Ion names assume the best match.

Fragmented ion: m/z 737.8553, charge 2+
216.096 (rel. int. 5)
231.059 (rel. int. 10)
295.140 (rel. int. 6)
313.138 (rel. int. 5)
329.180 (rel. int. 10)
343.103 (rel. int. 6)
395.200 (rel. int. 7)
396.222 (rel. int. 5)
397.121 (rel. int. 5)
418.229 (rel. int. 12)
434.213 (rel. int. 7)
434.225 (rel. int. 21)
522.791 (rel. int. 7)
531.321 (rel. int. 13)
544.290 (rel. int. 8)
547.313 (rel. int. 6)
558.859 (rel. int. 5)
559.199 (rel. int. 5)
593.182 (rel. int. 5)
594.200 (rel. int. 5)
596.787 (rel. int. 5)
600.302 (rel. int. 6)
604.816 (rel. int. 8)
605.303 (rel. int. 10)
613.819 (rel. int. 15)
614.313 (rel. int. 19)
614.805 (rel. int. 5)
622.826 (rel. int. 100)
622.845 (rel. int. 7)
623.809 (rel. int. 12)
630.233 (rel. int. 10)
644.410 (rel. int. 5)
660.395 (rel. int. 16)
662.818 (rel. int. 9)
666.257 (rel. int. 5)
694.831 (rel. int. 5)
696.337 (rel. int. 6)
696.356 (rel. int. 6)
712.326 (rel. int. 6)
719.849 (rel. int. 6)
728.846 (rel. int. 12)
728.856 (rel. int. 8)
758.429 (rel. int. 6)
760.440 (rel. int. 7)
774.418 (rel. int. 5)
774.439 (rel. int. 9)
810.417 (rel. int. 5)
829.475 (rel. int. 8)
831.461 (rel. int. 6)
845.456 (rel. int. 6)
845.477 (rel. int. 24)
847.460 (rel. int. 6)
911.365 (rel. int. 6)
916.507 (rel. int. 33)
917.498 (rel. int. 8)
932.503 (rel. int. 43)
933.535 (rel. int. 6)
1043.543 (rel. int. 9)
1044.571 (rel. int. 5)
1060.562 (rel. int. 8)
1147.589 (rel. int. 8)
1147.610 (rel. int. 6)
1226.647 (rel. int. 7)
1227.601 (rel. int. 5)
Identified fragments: none made
Interpretation: unidentified
Measured neutral mass: 1473.696 Da

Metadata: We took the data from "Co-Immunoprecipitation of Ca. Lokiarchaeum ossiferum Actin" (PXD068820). Species of origin: Candidatus Lokiarchaeum ossiferum. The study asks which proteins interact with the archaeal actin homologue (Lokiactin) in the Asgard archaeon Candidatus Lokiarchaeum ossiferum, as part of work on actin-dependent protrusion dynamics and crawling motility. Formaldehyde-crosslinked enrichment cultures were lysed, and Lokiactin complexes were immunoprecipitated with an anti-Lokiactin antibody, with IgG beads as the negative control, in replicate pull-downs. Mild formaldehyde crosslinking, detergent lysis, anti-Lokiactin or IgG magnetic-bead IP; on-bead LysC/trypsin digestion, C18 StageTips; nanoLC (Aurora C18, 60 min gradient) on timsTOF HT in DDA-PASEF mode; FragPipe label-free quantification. Sample details: material: formaldehyde-crosslinked cell lysate; treatment: anti-Lokiactin antibody pull-down; extract: immunoprecipitation, on-bead digest. Proteins were cut into peptides with trypsin. Source instrument: timsTOF HT.